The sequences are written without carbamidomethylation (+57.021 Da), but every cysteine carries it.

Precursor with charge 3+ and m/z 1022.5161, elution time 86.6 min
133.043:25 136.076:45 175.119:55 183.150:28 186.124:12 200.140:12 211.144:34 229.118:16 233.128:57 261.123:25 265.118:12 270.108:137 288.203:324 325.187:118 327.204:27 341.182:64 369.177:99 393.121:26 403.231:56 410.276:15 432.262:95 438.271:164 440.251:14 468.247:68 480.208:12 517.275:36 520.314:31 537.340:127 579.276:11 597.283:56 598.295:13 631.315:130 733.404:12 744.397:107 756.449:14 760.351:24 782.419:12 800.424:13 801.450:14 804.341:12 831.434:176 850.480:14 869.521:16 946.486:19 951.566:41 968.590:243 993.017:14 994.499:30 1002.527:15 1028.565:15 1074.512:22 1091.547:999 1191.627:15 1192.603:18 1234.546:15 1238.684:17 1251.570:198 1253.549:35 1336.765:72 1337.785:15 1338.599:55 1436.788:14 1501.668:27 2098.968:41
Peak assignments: y1+ +R = 175.12, y2+ +I = 288.20, y3+ +D = 403.23, y4+ +N = 517.28, y5+ +N = 631.32, y6+ +L = 744.40, y7+ +S = 831.43, y8+ +Y = 994.50, y9+ +P = 1091.55, y10+ +C = 1251.57, y11+ +S = 1338.60, y12+ +Y = 1501.67, b2+ +GK = 186.12, b4+ +FV = 432.26, b7+ +PLN = 756.45, b8+ +L = 869.52, b9+ +V = 968.59, b13+ = 1336.77, y9-NH3+ = 1074.51, y10-NH3+ = 1234.55, b9-NH3+ = 951.57, internal-PL-CO = 183.15, internal-PL = 211.14, internal-VE = 229.12, internal-PY-CO = 233.13, internal-PY = 261.12, internal-PGD = 270.11, internal-PLN = 325.19, internal-NLV = 327.20, internal-VPGD = 369.18, internal-PLNL = 438.27, internal-PGDVV = 468.25, internal-PLNLV = 537.34, imm C(cam) = 133.04, imm Y = 136.08
Assignment: GKFVPLNLVPGDVVEYSCPYSLNNDIR, 0.99
Mods: only the fixed ones | Chemical formula: C138H213N35O42S | Theoretical neutral mass: 3064.5328 Da | Cleavages seen: 18 of 26 | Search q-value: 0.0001 | Protein: Merozoite surface protein P38 (PFS38, Q8I423) | Location: 35-61 | Species: Plasmodium falciparum | Measured neutral mass: 3064.526 Da

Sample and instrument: Species sampled: Plasmodium falciparum 3D7. Recorded for this sample: strain: 3D7; material: schizont-stage parasites (saponin-lysed infected erythrocytes); treatment: vehicle (DMSO); time: 11 hours labelling, 34 to 45 hours post-invasion; medium: RPMI 1640 with Albumax II; extract: YnMyr-labelled proteins, neutravidin enriched. For digestion, trypsin was used. The mass spectrometer used for acquisition was Q Exactive.